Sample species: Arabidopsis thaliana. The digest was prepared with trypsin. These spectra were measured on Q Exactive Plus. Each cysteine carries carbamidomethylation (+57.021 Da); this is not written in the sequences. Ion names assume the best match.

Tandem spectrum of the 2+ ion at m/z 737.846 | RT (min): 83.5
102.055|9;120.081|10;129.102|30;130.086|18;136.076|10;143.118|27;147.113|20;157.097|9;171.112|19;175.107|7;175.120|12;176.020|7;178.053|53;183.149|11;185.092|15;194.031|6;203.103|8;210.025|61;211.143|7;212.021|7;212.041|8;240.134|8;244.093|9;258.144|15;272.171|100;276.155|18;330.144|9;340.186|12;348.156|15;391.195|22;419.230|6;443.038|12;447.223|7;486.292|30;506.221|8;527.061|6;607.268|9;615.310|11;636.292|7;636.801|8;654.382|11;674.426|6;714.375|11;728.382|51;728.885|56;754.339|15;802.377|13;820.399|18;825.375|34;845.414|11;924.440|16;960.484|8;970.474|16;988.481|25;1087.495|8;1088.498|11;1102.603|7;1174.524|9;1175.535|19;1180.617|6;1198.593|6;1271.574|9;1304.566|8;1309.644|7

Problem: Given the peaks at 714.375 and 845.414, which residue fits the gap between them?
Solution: The step is 131.039; methionine (M) has residue mass 131.040 and matches it.

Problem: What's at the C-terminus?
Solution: R = arginine.

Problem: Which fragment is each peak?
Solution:
- y1 +R, 175.120
- y2 +P, 272.171
- y5 +DID, 615.310
- y6 +V, 714.375
- y7 +M, 845.414
- y10 +SNE, 1175.535
- y11 +E, 1304.566
- b2 +AV, 171.112
- b10, 1088.498
- a2, 143.118
- Imm-E, 102.055

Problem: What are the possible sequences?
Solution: AVESNEMVDIDPR
Estimated probability: 98%
Other candidates: n/a
Probably co-isolated: TTPSYVAFTDSER, 2+, precursor 737.35. Ions: b2 203.103, y3 391.195, y4 506.221, y5 607.268, y6 754.339, y7 825.375, y8 924.440